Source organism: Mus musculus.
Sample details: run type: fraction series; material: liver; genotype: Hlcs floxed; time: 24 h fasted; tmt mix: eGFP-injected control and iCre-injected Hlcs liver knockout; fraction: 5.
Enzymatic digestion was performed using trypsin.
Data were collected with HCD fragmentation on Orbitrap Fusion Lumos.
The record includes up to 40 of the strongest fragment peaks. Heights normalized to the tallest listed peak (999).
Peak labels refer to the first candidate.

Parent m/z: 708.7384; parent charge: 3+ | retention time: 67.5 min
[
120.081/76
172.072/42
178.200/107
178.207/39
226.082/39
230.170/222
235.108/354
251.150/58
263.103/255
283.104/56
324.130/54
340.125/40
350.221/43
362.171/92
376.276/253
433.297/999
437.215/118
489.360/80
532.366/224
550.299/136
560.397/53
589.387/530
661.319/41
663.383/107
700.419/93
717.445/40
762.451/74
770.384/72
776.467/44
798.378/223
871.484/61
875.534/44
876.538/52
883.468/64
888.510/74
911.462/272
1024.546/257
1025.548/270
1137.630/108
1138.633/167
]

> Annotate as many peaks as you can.
mz,ion
376.28,y1
433.30,y2
532.37,y3
589.39,y4
717.45,y5
888.51,y7
263.10,b2
362.17,b3
661.32,b6
798.38,b7
911.46,b8
1024.55,b9
1137.63,b10
700.42,y5-17
871.48,y7-17
235.11,a2
770.38,a7
883.47,a8
172.07,int(GN)
251.15,int(HL)
324.13,int(GEH)
437.22,int(LGEH)
120.08,imm(F)
230.17,tag ion
1025.55,b9 13C

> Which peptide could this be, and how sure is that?
DFVLGEHLLLVGNQGVGK[TMT6plex] [99%]

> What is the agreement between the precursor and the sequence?
Compared with the calculated m/z (708.7387), the error amounts to -0.4 ppm.

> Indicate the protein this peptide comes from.
von Willebrand factor A domain-containing protein 8 (Vwa8, Q8CC88), residues 769 to 786.

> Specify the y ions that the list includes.
y1, y2, y3, y4, y5 and y7.